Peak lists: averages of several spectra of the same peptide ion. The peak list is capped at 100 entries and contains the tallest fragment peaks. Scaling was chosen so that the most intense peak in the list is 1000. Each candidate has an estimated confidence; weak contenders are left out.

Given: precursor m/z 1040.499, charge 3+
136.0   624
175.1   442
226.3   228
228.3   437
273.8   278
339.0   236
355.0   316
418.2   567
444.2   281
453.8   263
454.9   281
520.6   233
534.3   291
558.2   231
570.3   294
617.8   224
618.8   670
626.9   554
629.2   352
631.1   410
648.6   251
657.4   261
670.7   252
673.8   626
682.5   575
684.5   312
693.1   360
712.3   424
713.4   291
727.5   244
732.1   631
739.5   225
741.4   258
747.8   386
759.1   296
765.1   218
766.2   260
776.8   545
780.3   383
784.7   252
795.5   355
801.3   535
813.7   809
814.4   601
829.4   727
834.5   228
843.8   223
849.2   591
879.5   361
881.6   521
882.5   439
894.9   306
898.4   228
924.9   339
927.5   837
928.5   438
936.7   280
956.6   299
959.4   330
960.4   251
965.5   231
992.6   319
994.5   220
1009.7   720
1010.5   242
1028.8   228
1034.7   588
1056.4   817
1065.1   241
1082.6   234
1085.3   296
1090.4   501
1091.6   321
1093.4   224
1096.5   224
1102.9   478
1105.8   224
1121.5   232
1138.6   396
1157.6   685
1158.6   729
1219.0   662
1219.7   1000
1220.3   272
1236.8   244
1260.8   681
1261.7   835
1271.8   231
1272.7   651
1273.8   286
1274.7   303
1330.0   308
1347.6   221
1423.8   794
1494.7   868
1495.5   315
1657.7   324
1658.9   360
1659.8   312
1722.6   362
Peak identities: y1 +R = 175.1, y3 +QD = 418.2, y6 +GHD = 727.5, y7 +S = 814.4, y8 +L = 927.5, y9 +Y = 1090.4, y11 +GL = 1260.8, y11 2+ = 631.1, y12 +Y = 1423.8, y13 +A = 1494.7, y13 2+ = 747.8, y14 +Y = 1657.7, y14 2+ = 829.4, y16 3+ +QV = 629.2, y18 2+ +PE = 1056.4, y21 2+ +PND = 1219.0, y23 2+ +QK = 1347.6, b2 +NL = 228.3, b9 = 1009.7, b12 2+ +PEQ = 682.5, b13 2+ +V = 732.1, b14 2+ +Y = 813.7, b15 2+ +A = 849.2, b17 2+ +YG = 959.4, precursor-H2O 3+ = 1034.7, Y immonium = 136.0, y8 M+1 = 928.5, y9 M+1 = 1091.6, y14 M+1 = 1658.9
Top candidate: NLAQQKPNDPEQVYAYGLYLSGHDQDR
Chance of being right: 99%
Modified residues: none
Bonds covered: 17 of 26

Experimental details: Sampled organism(s): Escherichia coli. Spectra were acquired by HCD fragmentation. Expect fragment mass errors of up to 0.5 m/z.